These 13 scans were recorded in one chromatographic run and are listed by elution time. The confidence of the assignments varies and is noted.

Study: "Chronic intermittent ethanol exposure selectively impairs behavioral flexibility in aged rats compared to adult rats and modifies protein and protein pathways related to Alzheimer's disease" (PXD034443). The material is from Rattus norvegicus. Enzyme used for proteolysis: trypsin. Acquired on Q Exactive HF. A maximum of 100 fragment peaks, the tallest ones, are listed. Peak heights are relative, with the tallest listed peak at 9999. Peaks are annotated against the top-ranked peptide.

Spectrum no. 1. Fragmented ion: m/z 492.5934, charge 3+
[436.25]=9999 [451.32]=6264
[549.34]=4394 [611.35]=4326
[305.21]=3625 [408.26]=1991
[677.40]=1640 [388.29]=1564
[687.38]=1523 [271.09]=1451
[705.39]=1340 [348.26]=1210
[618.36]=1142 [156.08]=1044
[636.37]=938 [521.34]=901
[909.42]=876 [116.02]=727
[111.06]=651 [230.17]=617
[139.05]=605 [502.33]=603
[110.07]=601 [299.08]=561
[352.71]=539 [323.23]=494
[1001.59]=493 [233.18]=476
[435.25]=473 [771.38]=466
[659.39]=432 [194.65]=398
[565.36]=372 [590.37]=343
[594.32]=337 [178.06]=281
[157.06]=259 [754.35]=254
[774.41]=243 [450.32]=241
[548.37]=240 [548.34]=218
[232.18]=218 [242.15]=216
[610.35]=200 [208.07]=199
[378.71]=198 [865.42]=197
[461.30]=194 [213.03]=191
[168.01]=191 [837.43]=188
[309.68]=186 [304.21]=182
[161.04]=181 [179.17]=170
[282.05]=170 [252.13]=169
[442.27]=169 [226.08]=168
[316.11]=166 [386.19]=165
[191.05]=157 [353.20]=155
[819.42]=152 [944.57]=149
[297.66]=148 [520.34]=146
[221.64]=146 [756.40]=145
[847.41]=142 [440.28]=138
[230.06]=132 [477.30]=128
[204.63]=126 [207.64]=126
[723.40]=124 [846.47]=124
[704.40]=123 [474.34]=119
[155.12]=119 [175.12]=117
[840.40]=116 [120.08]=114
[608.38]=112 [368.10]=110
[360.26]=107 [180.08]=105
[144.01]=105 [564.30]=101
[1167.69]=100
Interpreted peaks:
436.25,b1
451.32,y1
549.34,b2
611.35,y2
305.21,intact tag
408.26,a1
677.40,a4
687.38,b4-H2O
705.39,b4
618.36,b3-H2O
636.37,b3
521.34,a2
909.42,y5-H2O
139.05,int(SS(-18.01)-H2O)
771.38,y3
594.32,y2-NH3
157.06,int(SS(-18.01))
754.35,y3-NH3
865.42,b5
837.43,a5
386.19,y3^2+
297.66,y2-NH3^2+
847.41,b5-H2O
230.06,int(S(-18.01)C(+57.02))
840.40,y4
608.38,a3
Assignment: (+304.21)-MLSS(-18.01)C(+57.02)C(+57.02)K(+304.21)
P(correct): 0.80
Could also be: (+304.21)-MLS(-18.01)SC(+57.02)C(+57.02)K(+304.21) 0.10
The peaks do not settle the modification site.

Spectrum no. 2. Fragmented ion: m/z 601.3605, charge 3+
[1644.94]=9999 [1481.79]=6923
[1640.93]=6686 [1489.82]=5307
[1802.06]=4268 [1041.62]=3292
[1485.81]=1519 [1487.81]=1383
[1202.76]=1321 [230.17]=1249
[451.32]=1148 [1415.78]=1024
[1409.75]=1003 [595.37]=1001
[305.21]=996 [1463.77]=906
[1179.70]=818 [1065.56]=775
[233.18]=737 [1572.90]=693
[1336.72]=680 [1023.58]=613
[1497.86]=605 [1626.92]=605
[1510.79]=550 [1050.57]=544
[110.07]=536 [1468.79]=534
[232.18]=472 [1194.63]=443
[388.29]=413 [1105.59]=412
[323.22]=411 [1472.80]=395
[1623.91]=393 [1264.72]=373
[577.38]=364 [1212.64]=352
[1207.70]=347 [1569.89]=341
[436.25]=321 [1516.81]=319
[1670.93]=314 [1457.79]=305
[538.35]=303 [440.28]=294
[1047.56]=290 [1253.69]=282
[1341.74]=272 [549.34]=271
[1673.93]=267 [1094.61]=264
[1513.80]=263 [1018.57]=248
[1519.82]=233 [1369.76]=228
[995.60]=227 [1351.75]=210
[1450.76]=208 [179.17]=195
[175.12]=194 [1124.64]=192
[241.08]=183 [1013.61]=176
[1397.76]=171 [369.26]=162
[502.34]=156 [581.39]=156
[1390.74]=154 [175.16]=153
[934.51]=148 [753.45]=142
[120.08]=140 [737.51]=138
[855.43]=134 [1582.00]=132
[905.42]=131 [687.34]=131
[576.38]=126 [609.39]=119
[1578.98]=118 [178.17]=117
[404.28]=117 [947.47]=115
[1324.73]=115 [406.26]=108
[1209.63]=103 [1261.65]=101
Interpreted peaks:
1802.06,prec
451.32,y1
595.37,y3
305.21,intact tag
1179.70,a5
1065.56,y7
1264.72,b6
1207.70,b5
538.35,y2
1094.61,b4
1351.75,b7
369.26,b1^2+
934.51,y6
737.51,b1
Assignment: (+304.21)-K(+304.21)MDE(-18.01)LGSK(+304.21)
P(correct): 0.20
Could also be: (+304.21)-K(+304.21)MD(-18.01)ELGSK(+304.21) 0.20
The peaks do not settle the modification site.

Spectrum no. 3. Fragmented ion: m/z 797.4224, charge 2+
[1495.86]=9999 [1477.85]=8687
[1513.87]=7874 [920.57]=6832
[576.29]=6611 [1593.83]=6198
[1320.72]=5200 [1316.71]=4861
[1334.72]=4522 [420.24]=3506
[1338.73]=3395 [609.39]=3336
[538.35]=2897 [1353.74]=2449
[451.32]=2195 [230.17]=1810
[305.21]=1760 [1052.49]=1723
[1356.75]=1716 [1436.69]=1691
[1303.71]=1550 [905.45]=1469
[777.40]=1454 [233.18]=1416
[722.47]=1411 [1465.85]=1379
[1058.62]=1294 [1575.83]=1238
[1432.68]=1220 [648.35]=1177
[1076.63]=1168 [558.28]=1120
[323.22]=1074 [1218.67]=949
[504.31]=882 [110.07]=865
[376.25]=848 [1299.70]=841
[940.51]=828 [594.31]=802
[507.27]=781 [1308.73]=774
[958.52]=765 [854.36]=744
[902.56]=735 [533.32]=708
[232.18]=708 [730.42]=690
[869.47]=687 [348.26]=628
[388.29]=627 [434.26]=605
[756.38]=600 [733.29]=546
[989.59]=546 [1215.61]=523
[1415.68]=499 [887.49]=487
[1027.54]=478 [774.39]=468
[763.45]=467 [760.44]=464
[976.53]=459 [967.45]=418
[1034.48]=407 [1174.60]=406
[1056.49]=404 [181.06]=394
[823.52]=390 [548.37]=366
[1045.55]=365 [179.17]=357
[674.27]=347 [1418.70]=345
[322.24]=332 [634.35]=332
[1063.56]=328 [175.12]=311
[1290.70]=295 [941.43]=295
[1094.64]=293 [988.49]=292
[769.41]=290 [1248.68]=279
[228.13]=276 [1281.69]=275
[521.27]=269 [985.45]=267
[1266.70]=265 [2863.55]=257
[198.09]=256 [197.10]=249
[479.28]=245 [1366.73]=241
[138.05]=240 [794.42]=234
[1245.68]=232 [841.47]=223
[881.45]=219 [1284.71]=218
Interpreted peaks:
920.57,y6
576.29,b3-H3PO4
1593.83,prec
420.24,b1
609.39,y3
538.35,y2
451.32,y1
305.21,intact tag
722.47,y4
1076.63,y8-H3PO4
507.27,b2
958.52,b7-H3PO4
854.36,b5-H2O
902.56,y6-H2O
989.59,y7-H3PO4
887.49,b6-H3PO4
774.39,b5-H3PO4
967.45,b6-H2O
1174.60,y8
1056.49,b7
823.52,y5
1045.55,b8-H3PO4
674.27,b3
985.45,b6
479.28,a2
Assignment: (+304.21)-DSS(+79.97)PTLASK(+304.21)
P(correct): 0.99

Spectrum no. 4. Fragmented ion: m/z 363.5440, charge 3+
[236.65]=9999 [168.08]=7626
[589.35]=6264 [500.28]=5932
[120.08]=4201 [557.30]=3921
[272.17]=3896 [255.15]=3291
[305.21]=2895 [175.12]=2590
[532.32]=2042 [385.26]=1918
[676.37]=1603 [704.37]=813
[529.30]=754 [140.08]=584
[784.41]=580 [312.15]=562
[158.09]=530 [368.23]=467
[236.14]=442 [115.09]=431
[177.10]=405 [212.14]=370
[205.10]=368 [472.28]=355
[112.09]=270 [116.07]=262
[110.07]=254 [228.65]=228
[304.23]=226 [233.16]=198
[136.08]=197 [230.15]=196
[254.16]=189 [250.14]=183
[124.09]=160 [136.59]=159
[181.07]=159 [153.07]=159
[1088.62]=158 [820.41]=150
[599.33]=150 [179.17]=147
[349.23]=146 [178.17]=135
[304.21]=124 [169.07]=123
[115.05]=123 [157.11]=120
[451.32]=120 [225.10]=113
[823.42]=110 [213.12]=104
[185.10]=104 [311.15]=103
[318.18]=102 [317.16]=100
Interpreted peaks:
236.65,y4^2+
272.17,y2
255.15,y2-NH3
305.21,intact tag
175.12,y1
385.26,y3
529.30,b2
158.09,y1-NH3
368.23,y3-NH3
472.28,y4
112.09,R-NH3 immonium
110.07,H immonium
254.16,y2-H2O
136.59,y2^2+
157.11,y1-H2O
Assignment: (+304.21)-HSSSLPR with an M+1 precursor
P(correct): 0.95

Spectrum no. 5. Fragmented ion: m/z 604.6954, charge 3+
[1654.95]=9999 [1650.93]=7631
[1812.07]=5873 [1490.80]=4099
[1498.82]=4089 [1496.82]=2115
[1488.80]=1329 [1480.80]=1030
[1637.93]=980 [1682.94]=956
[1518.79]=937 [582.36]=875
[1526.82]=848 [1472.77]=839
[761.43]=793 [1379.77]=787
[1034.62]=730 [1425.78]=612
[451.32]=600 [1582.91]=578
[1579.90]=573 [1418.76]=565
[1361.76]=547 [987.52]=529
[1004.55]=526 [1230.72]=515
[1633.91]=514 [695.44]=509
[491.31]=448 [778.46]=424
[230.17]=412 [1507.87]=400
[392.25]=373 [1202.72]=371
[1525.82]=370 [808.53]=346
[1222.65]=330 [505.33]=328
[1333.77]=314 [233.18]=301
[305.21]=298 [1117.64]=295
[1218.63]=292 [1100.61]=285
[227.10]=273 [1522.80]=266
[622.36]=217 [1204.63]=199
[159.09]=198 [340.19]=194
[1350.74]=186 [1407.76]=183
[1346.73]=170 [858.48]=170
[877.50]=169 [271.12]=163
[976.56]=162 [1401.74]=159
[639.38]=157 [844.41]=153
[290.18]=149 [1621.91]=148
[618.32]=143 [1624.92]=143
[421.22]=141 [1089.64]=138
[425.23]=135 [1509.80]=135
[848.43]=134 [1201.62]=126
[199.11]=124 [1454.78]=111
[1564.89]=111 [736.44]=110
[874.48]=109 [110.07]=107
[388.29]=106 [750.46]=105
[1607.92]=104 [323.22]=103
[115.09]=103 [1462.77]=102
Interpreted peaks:
1812.07,prec
582.36,y2
761.43,b4-NH3
1034.62,y6
451.32,y1
1361.76,b9
987.52,b6-NH3
1004.55,b6
1230.72,b8
695.44,y3
491.31,b2
778.46,b4
392.25,b1
1202.72,a8
808.53,y4
1333.77,a9
305.21,intact tag
1117.64,b7
1100.61,b7-NH3
622.36,b3
858.48,b5-NH3
976.56,a6
1089.64,a7
750.46,a4
Assignment: (+304.21)-SVMRPELIMK(+304.21)
P(correct): 0.90

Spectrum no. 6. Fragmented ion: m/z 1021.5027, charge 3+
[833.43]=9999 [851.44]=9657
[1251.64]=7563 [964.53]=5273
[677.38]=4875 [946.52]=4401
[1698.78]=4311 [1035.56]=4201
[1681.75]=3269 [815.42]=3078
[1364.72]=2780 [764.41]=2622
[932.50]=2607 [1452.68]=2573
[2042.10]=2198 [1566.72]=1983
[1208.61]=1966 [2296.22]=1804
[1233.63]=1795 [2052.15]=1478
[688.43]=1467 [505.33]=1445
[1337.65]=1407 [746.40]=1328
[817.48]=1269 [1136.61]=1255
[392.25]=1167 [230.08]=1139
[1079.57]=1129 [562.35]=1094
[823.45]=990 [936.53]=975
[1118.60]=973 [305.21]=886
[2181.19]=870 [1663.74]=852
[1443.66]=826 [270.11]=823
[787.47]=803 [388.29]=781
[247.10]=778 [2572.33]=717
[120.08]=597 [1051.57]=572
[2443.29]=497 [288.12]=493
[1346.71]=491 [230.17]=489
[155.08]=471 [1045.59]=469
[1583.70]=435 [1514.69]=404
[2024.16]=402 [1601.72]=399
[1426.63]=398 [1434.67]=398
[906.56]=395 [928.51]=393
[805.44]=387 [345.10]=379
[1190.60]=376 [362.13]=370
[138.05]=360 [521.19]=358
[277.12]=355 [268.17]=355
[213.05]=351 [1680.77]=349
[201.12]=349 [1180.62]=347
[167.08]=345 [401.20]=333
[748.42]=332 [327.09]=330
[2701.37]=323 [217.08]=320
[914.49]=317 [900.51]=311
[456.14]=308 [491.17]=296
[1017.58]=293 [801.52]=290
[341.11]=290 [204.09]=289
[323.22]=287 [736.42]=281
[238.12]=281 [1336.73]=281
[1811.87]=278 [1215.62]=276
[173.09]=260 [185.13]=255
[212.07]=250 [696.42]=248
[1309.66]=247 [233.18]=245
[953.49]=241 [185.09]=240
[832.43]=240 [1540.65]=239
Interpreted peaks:
833.43,b6-H2O
851.44,b6
1251.64,b10
964.53,b7
677.38,b4
946.52,b7-H2O
1698.78,y12
1035.56,b8
1681.75,y12-NH3
1364.72,b11
764.41,b5
932.50,int(PSAK(+304.21)ED)
2296.22,b17
1233.63,b10-H2O
2052.15,b15
688.43,int(PSAK(+304.21))
505.33,b2
746.40,b5-H2O
817.48,int(PSAK(+304.21)E)
1136.61,b9
392.25,b1
230.08,y2-NH3
562.35,b3
823.45,a6
936.53,a7
1118.60,b9-H2O
305.21,intact tag
2181.19,b16
1443.66,y9
270.11,int(ATD-H2O)
247.10,y2
2572.33,b19
120.08,F immonium
2443.29,b18
288.12,int(ATD)
1346.71,b11-H2O
155.08,int(AT-H2O)
1583.70,y11-H2O
1514.69,y10
2024.16,a15
1601.72,y11
1426.63,y9-NH3
345.10,y3-NH3
362.13,y3
521.19,int(EDFE)
277.12,int(FE)
1680.77,y12-H2O
201.12,int(SL)
167.08,int(PS-H2O)
401.20,int(LATD)
748.42,int(AK(+304.21)ED)
2701.37,b20
217.08,int(TD)
491.17,y4
1017.58,b15-H2O^2+
736.42,a5
1336.73,a11
1811.87,y13
173.09,int(AT)
185.13,int(LA)
185.09,int(PS)
Assignment: (+304.21)-SLGDSSLATDLPSAK(+304.21)EDFEEDNN
P(correct): 0.99

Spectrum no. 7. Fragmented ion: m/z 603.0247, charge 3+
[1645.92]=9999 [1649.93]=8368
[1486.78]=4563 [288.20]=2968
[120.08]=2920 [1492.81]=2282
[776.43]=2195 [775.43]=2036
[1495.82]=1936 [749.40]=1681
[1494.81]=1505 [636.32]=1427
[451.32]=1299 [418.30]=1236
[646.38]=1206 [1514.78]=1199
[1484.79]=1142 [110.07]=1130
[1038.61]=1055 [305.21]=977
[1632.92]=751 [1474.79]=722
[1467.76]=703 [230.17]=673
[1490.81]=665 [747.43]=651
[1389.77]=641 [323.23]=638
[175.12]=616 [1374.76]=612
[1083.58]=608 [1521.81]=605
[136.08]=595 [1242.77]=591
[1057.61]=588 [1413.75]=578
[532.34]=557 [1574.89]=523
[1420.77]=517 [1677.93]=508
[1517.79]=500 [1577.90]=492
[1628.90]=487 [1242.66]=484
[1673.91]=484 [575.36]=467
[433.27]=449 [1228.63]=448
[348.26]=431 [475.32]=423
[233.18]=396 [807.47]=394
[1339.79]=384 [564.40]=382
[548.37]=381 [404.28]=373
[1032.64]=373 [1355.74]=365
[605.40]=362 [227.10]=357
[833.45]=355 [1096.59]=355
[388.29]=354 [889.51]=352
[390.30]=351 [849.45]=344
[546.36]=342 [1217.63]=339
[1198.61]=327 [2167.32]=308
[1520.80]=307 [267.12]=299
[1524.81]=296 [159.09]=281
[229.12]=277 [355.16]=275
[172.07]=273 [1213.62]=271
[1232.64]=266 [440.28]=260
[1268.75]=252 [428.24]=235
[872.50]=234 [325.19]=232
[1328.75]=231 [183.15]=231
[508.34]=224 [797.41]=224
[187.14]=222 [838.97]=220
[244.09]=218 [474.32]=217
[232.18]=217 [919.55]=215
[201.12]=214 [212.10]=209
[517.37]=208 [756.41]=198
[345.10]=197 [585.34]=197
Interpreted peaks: none made
Assignment: no peptide assigned

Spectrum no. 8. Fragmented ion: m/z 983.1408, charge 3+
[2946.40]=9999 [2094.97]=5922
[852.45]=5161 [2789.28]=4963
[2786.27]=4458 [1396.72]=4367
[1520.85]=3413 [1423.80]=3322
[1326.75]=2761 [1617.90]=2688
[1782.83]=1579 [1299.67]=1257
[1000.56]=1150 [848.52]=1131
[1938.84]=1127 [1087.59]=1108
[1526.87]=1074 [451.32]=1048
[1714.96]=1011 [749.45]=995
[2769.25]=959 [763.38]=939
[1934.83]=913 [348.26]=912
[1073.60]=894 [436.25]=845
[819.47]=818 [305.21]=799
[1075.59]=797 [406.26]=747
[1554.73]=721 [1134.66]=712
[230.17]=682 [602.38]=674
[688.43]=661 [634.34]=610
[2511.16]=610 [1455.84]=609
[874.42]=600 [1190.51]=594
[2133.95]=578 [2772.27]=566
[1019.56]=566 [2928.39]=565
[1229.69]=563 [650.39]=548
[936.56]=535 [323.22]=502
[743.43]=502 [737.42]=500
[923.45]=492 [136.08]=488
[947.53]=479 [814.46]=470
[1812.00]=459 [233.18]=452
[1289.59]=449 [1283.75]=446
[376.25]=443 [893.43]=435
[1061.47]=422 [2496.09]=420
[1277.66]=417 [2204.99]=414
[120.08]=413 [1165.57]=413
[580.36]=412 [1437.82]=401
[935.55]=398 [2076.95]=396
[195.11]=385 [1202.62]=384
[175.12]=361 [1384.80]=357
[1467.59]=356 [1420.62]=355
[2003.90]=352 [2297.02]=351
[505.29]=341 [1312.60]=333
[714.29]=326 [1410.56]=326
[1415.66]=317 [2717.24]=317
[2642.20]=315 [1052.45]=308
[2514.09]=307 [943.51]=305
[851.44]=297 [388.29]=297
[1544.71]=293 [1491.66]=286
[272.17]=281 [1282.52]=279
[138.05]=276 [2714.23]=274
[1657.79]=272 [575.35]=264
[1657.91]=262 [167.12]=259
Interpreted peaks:
852.45,b5
1782.83,y12
451.32,y1
436.25,b1
305.21,intact tag
2133.95,b16
650.39,b3
743.43,y3
737.42,b4
136.08,Y immonium
814.46,y4
2204.99,b17
1165.57,b8
580.36,y2
1415.66,b10
943.51,y5
1544.71,b11
1657.79,b12
Assignment: (+304.21)-MTLSDPSELDELMSEEAYEK(+304.21) and a sodium ion in place of a proton (+21.982 Da), position not fixed by the fragments
P(correct): 0.40

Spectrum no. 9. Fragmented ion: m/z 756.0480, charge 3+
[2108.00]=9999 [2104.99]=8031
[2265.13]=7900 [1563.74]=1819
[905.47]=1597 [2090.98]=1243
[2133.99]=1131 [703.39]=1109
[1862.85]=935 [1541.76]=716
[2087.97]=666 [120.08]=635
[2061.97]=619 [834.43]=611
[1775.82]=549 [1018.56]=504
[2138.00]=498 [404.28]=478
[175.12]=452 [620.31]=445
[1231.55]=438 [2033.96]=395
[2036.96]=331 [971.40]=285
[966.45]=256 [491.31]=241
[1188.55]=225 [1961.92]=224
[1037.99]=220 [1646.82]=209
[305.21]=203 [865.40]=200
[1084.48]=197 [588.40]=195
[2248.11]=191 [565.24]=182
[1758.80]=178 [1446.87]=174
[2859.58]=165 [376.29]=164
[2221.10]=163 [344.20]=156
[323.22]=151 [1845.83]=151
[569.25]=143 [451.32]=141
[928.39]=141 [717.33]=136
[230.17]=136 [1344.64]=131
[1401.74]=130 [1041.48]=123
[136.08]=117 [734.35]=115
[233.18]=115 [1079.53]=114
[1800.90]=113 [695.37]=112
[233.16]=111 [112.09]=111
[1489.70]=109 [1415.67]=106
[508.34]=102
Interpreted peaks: none made
Assignment: no reliable match

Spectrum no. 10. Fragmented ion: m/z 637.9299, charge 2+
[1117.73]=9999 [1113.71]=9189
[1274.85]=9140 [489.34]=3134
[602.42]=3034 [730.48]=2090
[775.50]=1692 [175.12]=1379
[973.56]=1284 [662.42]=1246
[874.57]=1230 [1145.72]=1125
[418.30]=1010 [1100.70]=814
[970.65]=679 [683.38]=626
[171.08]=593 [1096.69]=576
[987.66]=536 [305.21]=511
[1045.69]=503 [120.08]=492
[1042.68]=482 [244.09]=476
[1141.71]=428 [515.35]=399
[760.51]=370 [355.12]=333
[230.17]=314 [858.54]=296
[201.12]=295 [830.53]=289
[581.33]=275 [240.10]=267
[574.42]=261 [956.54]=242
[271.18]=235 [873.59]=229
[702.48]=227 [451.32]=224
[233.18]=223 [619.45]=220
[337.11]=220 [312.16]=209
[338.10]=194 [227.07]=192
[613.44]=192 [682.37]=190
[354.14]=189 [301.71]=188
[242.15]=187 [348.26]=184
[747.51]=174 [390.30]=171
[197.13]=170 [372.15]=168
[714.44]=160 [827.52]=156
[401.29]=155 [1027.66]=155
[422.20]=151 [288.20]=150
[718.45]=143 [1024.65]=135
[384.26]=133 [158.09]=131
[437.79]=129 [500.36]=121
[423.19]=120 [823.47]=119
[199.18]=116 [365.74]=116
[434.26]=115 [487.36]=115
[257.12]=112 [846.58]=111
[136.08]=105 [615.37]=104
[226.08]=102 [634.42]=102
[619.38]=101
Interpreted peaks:
1274.85,prec
775.50,b4
175.12,y1
662.42,b3
874.57,b5
987.66,b6
305.21,intact tag
120.08,F immonium
515.35,b2
760.51,y6
271.18,y2-NH3
873.59,y7
613.44,y5
747.51,a4
401.29,y3
288.20,y2
384.26,y3-NH3
158.09,y1-NH3
500.36,y4
487.36,a2
846.58,a5
634.42,a3
Assignment: (+304.21)-PLFLVLIR
P(correct): 0.90

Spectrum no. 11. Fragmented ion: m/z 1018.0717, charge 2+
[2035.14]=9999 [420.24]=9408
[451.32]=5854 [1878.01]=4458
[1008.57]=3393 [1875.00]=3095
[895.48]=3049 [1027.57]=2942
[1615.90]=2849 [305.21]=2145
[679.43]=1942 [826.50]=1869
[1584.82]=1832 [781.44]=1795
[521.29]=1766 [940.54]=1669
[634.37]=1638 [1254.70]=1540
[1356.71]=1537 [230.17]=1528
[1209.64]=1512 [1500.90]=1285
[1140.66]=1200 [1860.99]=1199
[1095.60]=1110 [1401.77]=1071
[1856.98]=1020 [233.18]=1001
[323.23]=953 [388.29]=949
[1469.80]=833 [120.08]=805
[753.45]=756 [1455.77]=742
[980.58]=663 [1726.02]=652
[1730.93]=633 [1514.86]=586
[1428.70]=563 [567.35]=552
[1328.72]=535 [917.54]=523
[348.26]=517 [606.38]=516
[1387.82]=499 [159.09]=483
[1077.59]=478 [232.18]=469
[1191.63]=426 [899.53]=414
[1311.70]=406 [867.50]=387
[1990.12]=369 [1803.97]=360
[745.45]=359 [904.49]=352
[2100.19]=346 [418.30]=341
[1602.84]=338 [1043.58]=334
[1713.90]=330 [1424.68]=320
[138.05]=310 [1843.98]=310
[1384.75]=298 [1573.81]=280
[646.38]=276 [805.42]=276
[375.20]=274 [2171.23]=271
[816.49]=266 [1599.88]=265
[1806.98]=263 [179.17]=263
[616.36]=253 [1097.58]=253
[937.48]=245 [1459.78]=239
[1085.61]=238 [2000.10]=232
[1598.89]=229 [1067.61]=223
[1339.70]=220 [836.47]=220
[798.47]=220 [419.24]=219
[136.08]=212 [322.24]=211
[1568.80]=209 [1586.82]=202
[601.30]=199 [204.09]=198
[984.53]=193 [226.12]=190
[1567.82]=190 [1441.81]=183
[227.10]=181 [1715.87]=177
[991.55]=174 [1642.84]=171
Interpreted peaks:
2035.14,prec
420.24,b1
451.32,y1
1008.57,b6
895.48,b5
1027.57,y6
1615.90,y11
305.21,intact tag
679.43,y3
826.50,y4
1584.82,b11
781.44,b4
521.29,b2
940.54,y5
634.37,b3
1254.70,y8
1356.71,b9
1209.64,b8
1140.66,y7
1095.60,b7
1401.77,y9
1469.80,b10
120.08,F immonium
753.45,a4
980.58,a6
1514.86,y10
1328.72,a9
606.38,a3
1077.59,b7-H2O
1191.63,b8-H2O
867.50,a5
1384.75,y9-NH3
375.20,int(LFN)
616.36,b3-H2O
1598.89,y11-NH3
1067.61,a7
1441.81,a10
991.55,b6-NH3
Assignment: (+304.21)-N(+0.98)TLFNLSNFLDK(+304.21)
P(correct): 0.99

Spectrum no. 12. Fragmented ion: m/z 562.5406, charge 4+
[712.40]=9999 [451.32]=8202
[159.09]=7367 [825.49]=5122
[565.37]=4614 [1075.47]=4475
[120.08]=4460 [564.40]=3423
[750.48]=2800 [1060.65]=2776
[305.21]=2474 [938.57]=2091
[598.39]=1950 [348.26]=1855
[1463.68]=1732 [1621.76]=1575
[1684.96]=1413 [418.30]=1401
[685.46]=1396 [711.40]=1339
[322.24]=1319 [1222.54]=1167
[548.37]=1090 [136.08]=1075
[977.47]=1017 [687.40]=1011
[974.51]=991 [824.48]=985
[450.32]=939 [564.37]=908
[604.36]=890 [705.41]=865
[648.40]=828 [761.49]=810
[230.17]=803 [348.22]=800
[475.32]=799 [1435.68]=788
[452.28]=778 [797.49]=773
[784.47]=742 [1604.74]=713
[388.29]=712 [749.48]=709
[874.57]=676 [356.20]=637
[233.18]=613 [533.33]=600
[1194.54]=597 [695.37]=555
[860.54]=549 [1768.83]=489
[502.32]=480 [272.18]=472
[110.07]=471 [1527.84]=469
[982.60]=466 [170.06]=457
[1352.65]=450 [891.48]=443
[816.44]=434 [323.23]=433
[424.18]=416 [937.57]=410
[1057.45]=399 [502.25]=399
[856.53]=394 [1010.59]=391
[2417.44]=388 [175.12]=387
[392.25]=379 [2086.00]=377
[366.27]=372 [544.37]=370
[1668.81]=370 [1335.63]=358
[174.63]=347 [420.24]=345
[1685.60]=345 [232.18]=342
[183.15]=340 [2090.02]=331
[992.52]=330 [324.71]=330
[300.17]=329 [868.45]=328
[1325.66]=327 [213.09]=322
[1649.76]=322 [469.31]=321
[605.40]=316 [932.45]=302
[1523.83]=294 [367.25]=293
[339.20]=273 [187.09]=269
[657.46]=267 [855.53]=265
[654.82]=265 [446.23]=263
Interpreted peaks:
451.32,y1
159.09,W immonium
1075.47,b6
120.08,F immonium
305.21,intact tag
598.39,y2
1463.68,b9
1621.76,a10
1222.54,b7
1435.68,a9
452.28,b1
784.47,y3
1194.54,a7
695.37,b3
1057.45,b6-H2O
1335.63,b8
1325.66,y7
1649.76,b10
654.82,y7-NH3^2+
Assignment: (+304.21)-FQDNLDFIQWFK(+304.21) with a calcium ion in place of two protons (+37.947 Da); the site is not settled
P(correct): 0.90

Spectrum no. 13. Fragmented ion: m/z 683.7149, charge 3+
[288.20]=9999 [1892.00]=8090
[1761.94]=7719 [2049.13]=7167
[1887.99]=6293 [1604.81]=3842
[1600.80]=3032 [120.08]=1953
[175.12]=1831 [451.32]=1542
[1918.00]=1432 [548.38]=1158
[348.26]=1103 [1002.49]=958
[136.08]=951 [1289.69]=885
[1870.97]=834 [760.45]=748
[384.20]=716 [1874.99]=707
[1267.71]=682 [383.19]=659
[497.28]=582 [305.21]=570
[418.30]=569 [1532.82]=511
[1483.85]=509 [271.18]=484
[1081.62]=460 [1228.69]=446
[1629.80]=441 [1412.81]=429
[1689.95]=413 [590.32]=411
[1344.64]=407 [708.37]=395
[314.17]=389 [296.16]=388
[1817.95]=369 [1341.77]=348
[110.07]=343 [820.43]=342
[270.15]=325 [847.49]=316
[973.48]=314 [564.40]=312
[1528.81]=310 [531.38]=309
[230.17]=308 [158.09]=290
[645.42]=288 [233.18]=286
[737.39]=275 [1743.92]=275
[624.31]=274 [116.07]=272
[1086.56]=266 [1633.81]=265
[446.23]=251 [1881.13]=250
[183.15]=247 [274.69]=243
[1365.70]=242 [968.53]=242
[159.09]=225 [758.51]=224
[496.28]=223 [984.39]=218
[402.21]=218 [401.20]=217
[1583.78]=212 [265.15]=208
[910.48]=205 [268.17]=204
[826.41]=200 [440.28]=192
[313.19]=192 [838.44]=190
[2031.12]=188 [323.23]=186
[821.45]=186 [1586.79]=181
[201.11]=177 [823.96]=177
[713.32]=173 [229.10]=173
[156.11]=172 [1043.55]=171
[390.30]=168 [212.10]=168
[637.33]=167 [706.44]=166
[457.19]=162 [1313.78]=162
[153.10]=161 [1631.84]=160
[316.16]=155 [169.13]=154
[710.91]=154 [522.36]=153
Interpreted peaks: none made
Assignment: none found